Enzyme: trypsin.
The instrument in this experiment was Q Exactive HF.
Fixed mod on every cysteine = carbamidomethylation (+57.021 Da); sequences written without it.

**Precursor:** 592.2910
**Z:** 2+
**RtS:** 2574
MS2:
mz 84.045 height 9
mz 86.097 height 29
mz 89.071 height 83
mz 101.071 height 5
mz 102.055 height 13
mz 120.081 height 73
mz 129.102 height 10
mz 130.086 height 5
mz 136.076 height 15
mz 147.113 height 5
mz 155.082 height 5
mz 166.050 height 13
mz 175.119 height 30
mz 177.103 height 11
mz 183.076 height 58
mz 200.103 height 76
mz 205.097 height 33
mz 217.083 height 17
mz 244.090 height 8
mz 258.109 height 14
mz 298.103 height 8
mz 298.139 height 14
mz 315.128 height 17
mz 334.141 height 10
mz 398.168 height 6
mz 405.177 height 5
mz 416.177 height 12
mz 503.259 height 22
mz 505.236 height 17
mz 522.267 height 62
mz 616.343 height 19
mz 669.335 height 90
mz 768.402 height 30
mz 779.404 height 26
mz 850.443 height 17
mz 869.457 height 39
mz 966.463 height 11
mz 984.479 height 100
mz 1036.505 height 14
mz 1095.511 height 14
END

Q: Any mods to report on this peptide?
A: No, there is none to report.

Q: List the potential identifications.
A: AQDTVFPSYR
Certainty: 0.99
Competing matches: none

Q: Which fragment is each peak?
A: {"84.05": "imm(Q-NH3)", "101.07": "imm(Q)", "120.08": "imm(F)", "136.08": "imm(Y)", "175.12": "y1", "183.08": "b2-NH3", "200.10": "b2", "217.08": "internal-DT", "244.09": "internal-QD", "298.10": "b3-NH3", "315.13": "b3", "398.17": "b4-H2O", "416.18": "b4", "505.24": "y4-NH3", "522.27": "y4", "669.34": "y5", "768.40": "y6", "869.46": "y7", "966.46": "y8-H2O", "984.48": "y8", "1095.51": "y9-NH3"}